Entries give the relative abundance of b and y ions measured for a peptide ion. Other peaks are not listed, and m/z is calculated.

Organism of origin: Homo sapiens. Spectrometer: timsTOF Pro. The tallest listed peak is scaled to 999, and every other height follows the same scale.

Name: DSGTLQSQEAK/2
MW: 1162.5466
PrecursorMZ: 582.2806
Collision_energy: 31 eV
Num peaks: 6
347.1925 788 y3
361.1354 970 b4
562.2831 596 y5
690.3417 768 y6
803.4258 999 y7
904.4734 211 y8

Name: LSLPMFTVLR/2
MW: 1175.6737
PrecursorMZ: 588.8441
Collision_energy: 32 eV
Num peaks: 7
488.3191 964 y4
542.3007 525 b5
635.3875 827 y5
766.4280 999 y6
863.4808 844 y7
976.5648 465 y8
1063.5969 215 y9

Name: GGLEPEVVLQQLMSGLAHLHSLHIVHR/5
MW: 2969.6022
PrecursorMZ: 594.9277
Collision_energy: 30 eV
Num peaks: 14
357.1768 335 b4
411.2463 999 y3
624.8572 809 y10^2
661.3893 692 y5
682.3406 524 b7
745.4286 541 y13^2
774.4733 385 y6
781.4091 318 b8
788.9446 452 y14^2
854.4648 329 y15^2
861.5054 257 y7
911.0068 329 y16^2
998.5643 324 y8
1095.6074 340 y19^2

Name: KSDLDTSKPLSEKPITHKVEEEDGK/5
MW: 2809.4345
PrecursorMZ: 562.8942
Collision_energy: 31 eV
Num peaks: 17
467.2298 470 y8^2
535.7593 466 y9^2
559.2722 332 b5
577.2464 470 y5
586.2831 999 y10^2
660.3199 197 b6
691.3515 494 y12^2
706.2890 351 y6
715.3803 340 b13^2
747.3519 194 b7
755.3990 190 y13^2
805.3574 529 y7
875.4469 308 b8
919.9783 312 y16^2
933.4524 569 y8
968.5048 91 y17^2
1070.5112 371 y9

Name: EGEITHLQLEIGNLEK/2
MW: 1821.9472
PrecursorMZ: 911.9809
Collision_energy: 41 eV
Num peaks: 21
316.1139 305 b3
389.2395 559 y3
429.1980 708 b4
503.2824 716 y4
530.2457 730 b5
560.3038 822 y5
667.3046 815 b6
673.3879 779 y6
780.3887 475 b7
802.4305 489 y7
908.4472 999 b8
915.5146 482 y8
1021.5313 482 b9
1043.5731 361 y9
1150.5739 213 b10
1156.6572 319 y10
1263.6580 347 b11
1293.7162 446 y11
1320.6794 361 b12
1394.7638 361 y12
1434.7223 106 b13

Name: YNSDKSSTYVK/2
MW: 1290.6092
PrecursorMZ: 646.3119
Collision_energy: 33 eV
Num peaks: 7
246.1812 609 y2
597.3243 999 y5
608.2675 301 b5
684.3563 274 y6
812.4512 438 y7
1014.5102 527 y9
1046.4425 75 b9

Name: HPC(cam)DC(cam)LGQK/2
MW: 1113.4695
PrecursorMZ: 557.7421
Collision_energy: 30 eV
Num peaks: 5
445.2769 904 y4
670.2072 614 b5
840.3127 433 b7
880.3652 692 y7
977.4179 999 y8

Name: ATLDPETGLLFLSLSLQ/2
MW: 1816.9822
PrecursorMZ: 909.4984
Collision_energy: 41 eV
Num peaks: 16
260.1605 573 y2
347.1925 418 y3
401.2031 410 b4
460.2766 925 y4
498.2558 524 b5
547.3086 418 y5
660.3926 999 y6
728.3461 197 b7
807.4611 377 y7
898.4517 852 b9
920.5452 868 y8
1011.5357 467 b10
1158.6041 74 b11
1271.6882 418 b12
1358.7202 336 b13
1417.7937 712 y13

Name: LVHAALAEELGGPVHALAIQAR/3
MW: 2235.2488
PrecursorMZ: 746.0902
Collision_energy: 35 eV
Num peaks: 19
350.2187 597 b3
403.2320 426 b8^2
421.2558 408 b4
440.2616 652 y8^2
487.2987 585 y4
492.2929 390 b5
605.3770 384 b6
671.4199 554 y6
742.4570 341 y7
747.9068 505 b15^2
780.9283 475 y15^2
783.4254 481 b16^2
805.4567 292 b8
816.4468 505 y16^2
879.5159 475 y8
908.5074 999 y18^2
934.4993 530 b9
944.0260 573 y19^2
978.5844 140 y9